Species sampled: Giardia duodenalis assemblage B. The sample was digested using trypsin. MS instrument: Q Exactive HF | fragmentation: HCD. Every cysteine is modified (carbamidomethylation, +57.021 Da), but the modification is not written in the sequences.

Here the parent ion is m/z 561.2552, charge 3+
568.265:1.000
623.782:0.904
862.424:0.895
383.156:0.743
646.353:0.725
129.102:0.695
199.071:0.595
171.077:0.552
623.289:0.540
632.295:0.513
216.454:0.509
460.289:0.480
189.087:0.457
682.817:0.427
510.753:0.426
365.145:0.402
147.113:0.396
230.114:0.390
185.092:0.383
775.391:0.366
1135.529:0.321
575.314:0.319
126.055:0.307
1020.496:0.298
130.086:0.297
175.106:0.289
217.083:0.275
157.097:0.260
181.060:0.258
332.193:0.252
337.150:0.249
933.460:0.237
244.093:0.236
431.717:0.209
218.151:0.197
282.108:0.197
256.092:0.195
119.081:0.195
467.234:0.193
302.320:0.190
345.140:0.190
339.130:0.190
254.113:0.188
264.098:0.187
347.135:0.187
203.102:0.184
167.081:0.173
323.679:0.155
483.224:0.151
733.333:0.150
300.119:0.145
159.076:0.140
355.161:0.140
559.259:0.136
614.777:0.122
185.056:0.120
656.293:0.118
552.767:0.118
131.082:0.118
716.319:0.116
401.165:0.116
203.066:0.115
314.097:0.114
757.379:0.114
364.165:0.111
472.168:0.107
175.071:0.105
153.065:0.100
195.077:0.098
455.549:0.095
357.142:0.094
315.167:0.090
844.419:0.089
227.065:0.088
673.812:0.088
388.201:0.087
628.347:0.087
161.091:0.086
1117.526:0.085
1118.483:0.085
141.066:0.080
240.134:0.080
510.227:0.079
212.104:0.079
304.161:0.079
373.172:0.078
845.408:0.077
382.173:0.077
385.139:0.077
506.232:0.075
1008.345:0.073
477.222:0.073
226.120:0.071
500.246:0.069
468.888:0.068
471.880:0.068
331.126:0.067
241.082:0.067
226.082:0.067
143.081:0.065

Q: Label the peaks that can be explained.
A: 147.113 is y1 +K | 218.151 is y2 +A | 332.193 is y3 +N | 460.289 is y4 +K | 575.314 is y5 +D | 646.353 is y6 +A | 323.679 is y6++ | 775.391 is y7 +E | 388.201 is y7++ | 862.424 is y8 +S | 431.717 is y8++ | 933.460 is y9 +A | 467.234 is y9++ | 1020.496 is y10 +S | 510.753 is y10++ | 1135.529 is y11 +D | 568.265 is y11++ | 632.295 is y12++ +Q | 682.817 is y13++ +T | 455.549 is y13+++ | 217.083 is b2 +ES | 129.102 is y1-H2O | 130.086 is y1-NH3 | 315.167 is y3-NH3 | 628.347 is y6-H2O | 757.379 is y7-H2O | 844.419 is y8-H2O | 845.408 is y8-NH3 | 1118.483 is y11-NH3 | 559.259 is y11-H2O++ | 623.289 is y12-H2O++ | 623.782 is y12-NH3++ | 673.812 is y13-H2O++ | 199.071 is b2-H2O | 300.119 is b3-H2O | 401.165 is b4-H2O | 189.087 is a2 | 131.082 is int(SA-CO) | 141.066 is int(SA-H2O) | 159.076 is int(SA) | 175.071 is int(DS-CO) | 175.106 is int(TT-CO) | 185.056 is int(DS-H2O) | 185.092 is int(TT-H2O) | 203.066 is int(DS) | 203.102 is int(TT) | 212.104 is int(TQ-H2O) | 230.114 is int(TQ) | 244.093 is int(QD) | 331.126 is int(QDS) | 345.140 is int(TQD)

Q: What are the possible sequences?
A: ESTTQDSASEADKNAK, 0.99